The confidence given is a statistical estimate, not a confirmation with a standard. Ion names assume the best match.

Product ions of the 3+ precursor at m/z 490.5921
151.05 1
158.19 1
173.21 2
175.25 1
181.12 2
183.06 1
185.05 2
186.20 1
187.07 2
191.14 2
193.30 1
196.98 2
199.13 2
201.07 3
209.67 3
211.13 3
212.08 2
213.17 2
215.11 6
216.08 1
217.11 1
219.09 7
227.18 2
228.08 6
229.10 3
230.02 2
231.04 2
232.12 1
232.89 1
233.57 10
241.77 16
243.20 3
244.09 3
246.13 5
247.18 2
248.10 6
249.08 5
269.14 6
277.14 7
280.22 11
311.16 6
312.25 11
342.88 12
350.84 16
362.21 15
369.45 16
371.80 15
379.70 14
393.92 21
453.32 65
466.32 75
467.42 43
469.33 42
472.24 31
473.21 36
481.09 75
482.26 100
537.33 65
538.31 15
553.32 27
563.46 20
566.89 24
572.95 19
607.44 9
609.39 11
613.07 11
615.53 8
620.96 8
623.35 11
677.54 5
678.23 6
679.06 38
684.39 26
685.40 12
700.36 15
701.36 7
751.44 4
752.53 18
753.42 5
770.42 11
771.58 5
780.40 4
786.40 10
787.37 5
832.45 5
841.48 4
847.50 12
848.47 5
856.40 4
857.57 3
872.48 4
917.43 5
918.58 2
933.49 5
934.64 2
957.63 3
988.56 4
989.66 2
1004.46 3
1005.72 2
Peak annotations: y4 466.32, y11^3+ 453.32, y5 537.33, y11^2+ 679.06, y6 684.39, b6^2+ 393.92, y3 369.45, y5 isotope 538.31, y6 isotope 685.40, y7 847.50, y6^2+ 342.88, b5 623.35, y10^2+ 613.07, b5^2+ 312.25, b6 786.40, y7 isotope 848.47, b7 933.49, b2 246.13, b6 isotope 787.37, b8 1004.46, b7 isotope 934.64
ID: IK(+4)ETM(ox)YFAPSMK(+4)
Estimated confidence: 0.99
Modified residues: a SILAC label on K2, oxidation on M5 and a SILAC label on K12 | Precursor mass error: -0.1 ppm | Share of listed intensity explained: 35% | Backbone bonds with an ion: 7 of 11 | Protein's organism: Homo sapiens

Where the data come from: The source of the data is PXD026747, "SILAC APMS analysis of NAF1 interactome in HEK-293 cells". Sample from Homo sapiens. Sample conditions: strain: Flp-In T-REx 293; material: cells; time: 3 h induction. The protease here was trypsin. Analysis was carried out on LTQ Orbitrap Elite. Fragment masses are of low resolution, good to about 0.5 m/z.